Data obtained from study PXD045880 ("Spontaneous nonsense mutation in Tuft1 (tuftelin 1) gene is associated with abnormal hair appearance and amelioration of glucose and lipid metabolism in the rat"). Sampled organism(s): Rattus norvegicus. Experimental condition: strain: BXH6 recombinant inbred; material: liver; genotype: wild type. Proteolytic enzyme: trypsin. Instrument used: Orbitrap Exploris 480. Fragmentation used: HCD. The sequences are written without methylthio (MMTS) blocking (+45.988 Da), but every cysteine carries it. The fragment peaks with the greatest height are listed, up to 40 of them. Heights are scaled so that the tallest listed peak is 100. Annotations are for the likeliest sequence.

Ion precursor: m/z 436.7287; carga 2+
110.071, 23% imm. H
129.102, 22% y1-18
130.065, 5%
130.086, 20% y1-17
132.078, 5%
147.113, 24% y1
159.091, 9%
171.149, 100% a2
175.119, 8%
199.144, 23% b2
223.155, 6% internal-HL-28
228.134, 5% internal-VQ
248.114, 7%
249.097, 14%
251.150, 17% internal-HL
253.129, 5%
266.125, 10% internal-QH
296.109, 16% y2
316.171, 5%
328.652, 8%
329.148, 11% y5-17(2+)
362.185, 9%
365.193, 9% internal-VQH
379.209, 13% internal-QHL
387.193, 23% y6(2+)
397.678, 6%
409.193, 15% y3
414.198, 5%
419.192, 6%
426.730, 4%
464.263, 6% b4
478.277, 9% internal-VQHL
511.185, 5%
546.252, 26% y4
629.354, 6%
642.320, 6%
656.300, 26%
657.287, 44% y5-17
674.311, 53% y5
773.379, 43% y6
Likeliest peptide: VVQHLCK
Posterior probability: 0.99
Alternative assignments: none close
PTMs: only the fixed ones | Mass error: +2.3 ppm | Backbone bonds with an ion: 6 of 6 | Protein: Protein THEM6 (Them6, Q5XIE1) | Protein's organism: Rattus norvegicus | Observed mass: 871.443 Da | Residues the ladder does not order: none